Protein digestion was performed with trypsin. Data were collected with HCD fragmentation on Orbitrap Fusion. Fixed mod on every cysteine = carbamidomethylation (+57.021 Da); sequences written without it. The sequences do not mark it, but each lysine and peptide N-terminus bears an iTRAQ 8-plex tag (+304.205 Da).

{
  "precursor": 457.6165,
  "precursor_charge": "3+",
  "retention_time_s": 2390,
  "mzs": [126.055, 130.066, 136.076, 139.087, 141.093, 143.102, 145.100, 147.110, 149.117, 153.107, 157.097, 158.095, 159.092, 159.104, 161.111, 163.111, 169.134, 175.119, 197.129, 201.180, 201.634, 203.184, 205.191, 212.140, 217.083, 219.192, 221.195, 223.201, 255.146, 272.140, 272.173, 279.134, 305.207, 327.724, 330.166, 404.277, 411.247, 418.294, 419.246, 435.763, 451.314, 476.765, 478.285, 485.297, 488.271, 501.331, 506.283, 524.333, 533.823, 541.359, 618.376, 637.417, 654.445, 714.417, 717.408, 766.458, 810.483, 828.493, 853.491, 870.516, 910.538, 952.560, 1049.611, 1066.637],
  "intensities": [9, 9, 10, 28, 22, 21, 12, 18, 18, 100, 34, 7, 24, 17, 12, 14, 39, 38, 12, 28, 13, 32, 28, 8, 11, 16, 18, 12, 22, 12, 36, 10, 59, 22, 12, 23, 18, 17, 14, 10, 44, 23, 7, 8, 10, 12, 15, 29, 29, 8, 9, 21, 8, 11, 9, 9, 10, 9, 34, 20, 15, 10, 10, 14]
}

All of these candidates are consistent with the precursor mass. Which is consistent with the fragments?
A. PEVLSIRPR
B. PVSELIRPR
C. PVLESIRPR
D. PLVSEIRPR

It's B: PVSELIRPR.

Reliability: firm
Identified fragments: 175.12 -> y1, 272.17 -> y2, 853.49 -> y7-NH3, 524.33 -> y4-NH3, 255.15 -> y2-NH3, 327.72 -> y5^2, 637.42 -> y5-NH3, 870.52 -> y7, 411.25 -> y3-NH3, 501.33 -> b2, 330.17 -> int SEL, 435.76 -> y7^2, 952.56 -> y8-NH3, 766.46 -> y6-NH3, 717.41 -> b4, 654.45 -> y5, 485.30 -> y8^2, 541.36 -> y4, 158.10 -> y1-NH3